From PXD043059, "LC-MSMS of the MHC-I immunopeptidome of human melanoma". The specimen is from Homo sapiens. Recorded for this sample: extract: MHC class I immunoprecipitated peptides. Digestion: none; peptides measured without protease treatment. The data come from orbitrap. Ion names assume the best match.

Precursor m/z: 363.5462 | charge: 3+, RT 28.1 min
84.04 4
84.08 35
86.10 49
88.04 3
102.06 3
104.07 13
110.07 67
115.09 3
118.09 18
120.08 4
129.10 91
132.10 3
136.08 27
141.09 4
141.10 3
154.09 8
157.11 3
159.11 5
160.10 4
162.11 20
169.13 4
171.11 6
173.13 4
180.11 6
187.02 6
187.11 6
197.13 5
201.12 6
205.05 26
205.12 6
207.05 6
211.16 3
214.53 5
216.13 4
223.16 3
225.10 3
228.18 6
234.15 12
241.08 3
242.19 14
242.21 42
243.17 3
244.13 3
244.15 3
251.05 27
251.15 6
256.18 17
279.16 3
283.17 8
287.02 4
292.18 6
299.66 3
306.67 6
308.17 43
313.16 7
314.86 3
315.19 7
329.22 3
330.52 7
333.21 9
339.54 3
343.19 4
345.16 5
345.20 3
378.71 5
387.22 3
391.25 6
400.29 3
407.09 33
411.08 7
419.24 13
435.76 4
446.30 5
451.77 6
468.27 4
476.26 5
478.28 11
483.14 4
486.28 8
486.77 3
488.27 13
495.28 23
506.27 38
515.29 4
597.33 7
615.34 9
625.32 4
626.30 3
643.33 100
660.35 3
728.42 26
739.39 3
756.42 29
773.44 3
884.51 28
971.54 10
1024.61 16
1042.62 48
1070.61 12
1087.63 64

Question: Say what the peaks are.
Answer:
K-NH3 immonium 84.08
L/I immonium 86.10
H immonium 110.07
y1 118.09
b2-NH3++ 120.08
Y immonium 136.08
y2-H2O 187.11
y2 205.12
a2 228.18
b2 256.18
y5++ 292.18
b5-H2O++ 313.16
int LKS 329.22
y3 333.21
b6++ 378.71
a3 391.25
b3 419.24
y4 446.30
a4 478.28
b4-H2O 488.27
b4 506.27
a5 615.34
b5-H2O 625.32
b5-NH3 626.30
b5 643.33
a6 728.42
b6-NH3 739.39
b6 756.42
b7 884.51
b8 971.54

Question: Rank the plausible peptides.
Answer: RVYSHLKSV, 0.99

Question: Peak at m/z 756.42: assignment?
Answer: The peak at m/z 756.42 is the ion b6, which here means the first 6 residues (RVYSHL), charge 1+.

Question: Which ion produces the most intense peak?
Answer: The signal at m/z 643.33 is annotated b5: the first 5 residues (RVYSH), charge 1+.

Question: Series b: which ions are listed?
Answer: b2, b3, b4, b5, b6, b7 and b8.